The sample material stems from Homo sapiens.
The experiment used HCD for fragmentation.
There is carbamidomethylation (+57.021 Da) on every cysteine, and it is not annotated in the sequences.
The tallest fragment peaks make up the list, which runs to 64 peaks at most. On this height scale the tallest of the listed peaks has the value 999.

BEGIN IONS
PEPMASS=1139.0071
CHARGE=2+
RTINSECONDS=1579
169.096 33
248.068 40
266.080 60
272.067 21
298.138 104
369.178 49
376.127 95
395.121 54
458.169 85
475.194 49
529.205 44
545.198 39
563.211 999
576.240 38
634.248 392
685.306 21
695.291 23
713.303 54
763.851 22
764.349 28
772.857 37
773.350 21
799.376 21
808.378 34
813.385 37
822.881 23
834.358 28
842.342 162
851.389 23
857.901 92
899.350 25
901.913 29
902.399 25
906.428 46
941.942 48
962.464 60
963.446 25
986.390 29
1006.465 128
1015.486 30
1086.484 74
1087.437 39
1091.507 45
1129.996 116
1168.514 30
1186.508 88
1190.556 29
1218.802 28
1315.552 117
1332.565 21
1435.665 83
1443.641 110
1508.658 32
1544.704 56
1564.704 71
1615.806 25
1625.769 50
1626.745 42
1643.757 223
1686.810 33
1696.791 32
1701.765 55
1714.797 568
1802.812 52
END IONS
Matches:
  SCQVTHEGSTVEKTVAPAECS (prob. 99%)
Source protein: Immunoglobulin lambda constant 6 (IGLC6, P0CF74)
Location: 86-106
Precursor neutral mass: 2276.000 Da
Annotated peaks: 169.096 internal AP, 248.068 b2, 266.080 y2, 298.138 internal PAE, 369.178 internal APAE, 376.127 b3, 395.121 y3, 458.169 b4-NH3, 475.194 b4, 545.198 y5-H2O, 563.211 y5, 576.240 b5, 634.248 y6, 685.306 a6, 695.291 b6-H2O, 713.303 b6, 763.851 b14-H2O 2+, 764.349 b14-H2O 2+ iso1, 772.857 b14 2+, 813.385 b15-H2O 2+, 834.358 y8, 842.342 b7, 851.389 y16 2+, 857.901 b16 2+, 899.350 b8, 901.913 y17 2+, 906.428 b17 2+, 941.942 b18 2+, 962.464 y9, 986.390 b9, 1006.465 b19 2+, 1015.486 y19 2+, 1086.484 b20 2+, 1087.437 b10, 1091.507 y10, 1129.996 precursor-H2O 2+, 1168.514 b11-H2O, 1186.508 b11, 1190.556 y11, 1315.552 b12, 1435.665 y14, 1443.641 b13, 1544.704 b14, 1564.704 y15, 1625.769 b15-H2O, 1626.745 b15-NH3, 1643.757 b15, 1686.810 a16, 1696.791 b16-H2O, 1701.765 y16, 1714.797 b16, 1802.812 y17